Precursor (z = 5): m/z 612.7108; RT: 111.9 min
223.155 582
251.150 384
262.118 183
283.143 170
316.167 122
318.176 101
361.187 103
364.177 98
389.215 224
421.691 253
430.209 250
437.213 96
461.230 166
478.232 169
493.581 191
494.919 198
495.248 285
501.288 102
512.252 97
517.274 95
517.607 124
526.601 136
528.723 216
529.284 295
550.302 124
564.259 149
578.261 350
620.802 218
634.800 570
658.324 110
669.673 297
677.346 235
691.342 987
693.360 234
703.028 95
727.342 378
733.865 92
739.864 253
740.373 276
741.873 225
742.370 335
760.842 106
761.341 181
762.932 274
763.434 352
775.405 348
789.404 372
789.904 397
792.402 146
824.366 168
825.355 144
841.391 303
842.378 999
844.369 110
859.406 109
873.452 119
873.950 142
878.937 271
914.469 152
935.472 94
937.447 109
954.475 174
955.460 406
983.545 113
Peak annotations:
- y3+ +GNK, 318.18
- y4+ +A, 389.22
- y8+, 727.34
- y8++, 364.18
- y9+ +N, 841.39
- y10+ +I, 954.48
- y14++, 693.36
- y15++ +P, 741.87
- y15+++, 494.92
- b2+ +HI, 251.15
- b4+ +AD, 437.21
- b5+ +L, 550.30
- b8+ +AGN, 792.40
- b10++ +PE(ca), 528.72
- b11++ +V, 578.26
- b12++ +I, 634.80
- b13++ +L, 691.34
- b14++ +P, 739.86
- b15++ +V, 789.40
- b17++ +PA, 873.45
- y9-NH3+, 824.37
- y10-NH3+, 937.45
- a2+, 223.16
- int. FN, 262.12
- int. PAF, 316.17
- int. FNV, 361.19
- int. PAFN, 430.21
- b14++ iso1, 740.37
- y15++ iso1, 742.37
- b15++ iso1, 789.90
- b17++ iso1, 873.95
Possible peptides:
1. HIADLAGNPEVILPVPAFNVINGGSHAGNK + a calcium ion in place of two protons (+37.947 Da) (site open) - 0.90

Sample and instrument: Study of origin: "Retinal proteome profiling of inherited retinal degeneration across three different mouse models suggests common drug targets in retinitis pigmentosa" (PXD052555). Taxon: Mus musculus. The sample: material: retina; genotype: wild type; health: healthy; time: postnatal day 38; setting: dark rearing to postnatal day 28, then cyclic light rearing for 9 days; sex: female. The protease used was trypsin. MS instrument: Q Exactive | fragmentation: HCD.